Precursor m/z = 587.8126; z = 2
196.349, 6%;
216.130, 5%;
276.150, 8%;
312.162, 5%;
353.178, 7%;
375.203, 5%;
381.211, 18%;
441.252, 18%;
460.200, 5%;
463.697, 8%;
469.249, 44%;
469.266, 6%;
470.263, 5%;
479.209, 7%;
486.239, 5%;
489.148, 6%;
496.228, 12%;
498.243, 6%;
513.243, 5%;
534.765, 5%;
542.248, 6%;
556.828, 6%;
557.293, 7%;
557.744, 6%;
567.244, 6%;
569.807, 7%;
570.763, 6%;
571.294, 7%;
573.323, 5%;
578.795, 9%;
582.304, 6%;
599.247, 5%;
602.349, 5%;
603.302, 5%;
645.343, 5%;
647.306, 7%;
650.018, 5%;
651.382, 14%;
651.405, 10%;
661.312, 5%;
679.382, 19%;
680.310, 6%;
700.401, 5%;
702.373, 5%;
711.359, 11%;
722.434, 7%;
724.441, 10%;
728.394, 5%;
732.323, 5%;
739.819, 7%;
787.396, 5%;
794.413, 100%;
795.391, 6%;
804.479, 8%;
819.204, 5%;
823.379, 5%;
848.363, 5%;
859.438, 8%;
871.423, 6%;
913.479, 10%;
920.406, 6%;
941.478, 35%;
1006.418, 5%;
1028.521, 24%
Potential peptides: {"[Carbamidomethyl]-RPSAPIDFSK": "40%", "something else": "60%"}
Precursor neutral mass: 1173.611 Da
Annotation: y2-H2O (216.130) | int PSAP (353.178) | y3 (381.211) | a4 (441.252) | b4 (469.249) | y4-NH3 (479.209) | b6 (679.382) | b7 (794.413) | a8 (913.479) | b8 (941.478) | b9 (1028.521)

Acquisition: Organism(s): Mus musculus. Experimental condition: method: nanoLC-MS/MS, timsTOF Pro. Proteins were subjected to digestion with trypsin.